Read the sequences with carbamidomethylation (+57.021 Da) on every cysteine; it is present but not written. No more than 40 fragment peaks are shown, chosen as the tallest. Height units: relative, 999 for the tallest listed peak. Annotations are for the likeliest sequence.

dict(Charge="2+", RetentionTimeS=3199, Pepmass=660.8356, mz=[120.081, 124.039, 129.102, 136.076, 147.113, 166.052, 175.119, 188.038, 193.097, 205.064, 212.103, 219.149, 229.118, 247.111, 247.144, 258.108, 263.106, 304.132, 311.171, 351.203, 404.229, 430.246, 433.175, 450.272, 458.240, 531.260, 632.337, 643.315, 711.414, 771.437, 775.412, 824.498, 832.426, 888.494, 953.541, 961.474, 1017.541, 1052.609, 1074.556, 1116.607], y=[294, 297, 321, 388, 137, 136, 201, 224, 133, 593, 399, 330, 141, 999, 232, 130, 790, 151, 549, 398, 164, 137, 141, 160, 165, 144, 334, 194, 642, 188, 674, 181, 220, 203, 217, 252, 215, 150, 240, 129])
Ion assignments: {"175.12": "y1 +R", "775.41": "y7", "888.49": "y8 +L", "1017.54": "y9 +E", "1116.61": "y10 +V", "205.06": "b2 +GM(+15.99)", "304.13": "b3 +V", "433.18": "b4 +E", "643.32": "b6 +LP", "711.41": "y7-CH4SO", "824.50": "y8-CH4SO", "953.54": "y9-CH4SO", "1052.61": "y10-CH4SO"}
First choice: GM(+15.99)VELPM(+15.99)GVTVR (confidence 0.99)
Molecular formula: C55H97N15O18S2; Precursor mass error: -0.8 ppm; Explained intensity: 32%; From protein: NADH:ubiquinone oxidoreductase, NADH-binding (51 kD) subunit (Ferpe_1116, H9UCH4); Protein positions: 354-365; Precursor neutral mass: 1319.657 Da

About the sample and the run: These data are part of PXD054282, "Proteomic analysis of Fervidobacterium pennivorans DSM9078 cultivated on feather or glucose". The biological source of the sample is Fervidobacterium pennivorans DSM 9078. Experimental condition: strain: DSM 9078; genome: CP003260. The proteins were cleaved with trypsin. Instrument | Orbitrap Exploris 480.